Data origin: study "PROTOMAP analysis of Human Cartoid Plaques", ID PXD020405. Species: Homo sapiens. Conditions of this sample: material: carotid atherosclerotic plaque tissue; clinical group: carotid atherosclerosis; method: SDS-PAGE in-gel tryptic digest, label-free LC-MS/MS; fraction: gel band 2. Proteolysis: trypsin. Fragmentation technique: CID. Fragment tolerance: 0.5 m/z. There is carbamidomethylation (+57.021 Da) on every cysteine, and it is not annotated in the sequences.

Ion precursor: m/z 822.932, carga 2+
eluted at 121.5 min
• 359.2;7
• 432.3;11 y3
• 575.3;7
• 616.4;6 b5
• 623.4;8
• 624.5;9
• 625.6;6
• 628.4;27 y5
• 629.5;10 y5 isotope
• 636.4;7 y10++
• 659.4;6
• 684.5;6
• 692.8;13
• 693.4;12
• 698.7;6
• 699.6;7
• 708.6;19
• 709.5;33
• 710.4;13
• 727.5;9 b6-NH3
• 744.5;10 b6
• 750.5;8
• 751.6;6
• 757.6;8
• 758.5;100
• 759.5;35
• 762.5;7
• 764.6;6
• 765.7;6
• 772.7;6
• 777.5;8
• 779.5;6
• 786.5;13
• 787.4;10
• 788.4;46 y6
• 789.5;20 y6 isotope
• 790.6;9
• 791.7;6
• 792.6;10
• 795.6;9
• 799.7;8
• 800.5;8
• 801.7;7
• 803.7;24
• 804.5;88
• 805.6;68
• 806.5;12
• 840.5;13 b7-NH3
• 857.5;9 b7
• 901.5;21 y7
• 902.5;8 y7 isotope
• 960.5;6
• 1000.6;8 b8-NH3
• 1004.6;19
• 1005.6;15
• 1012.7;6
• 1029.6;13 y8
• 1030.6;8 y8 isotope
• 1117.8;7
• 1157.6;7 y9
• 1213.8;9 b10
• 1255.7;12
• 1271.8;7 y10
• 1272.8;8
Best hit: FLLNQQICPVLYH (very high)
Molecular formula: C77H117N19O19S; Calculated monoisotopic mass: 1643.8494 Da; Bonds covered: 7 of 12; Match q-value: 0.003; Taxon: Homo sapiens; Measured neutral mass: 1643.849 Da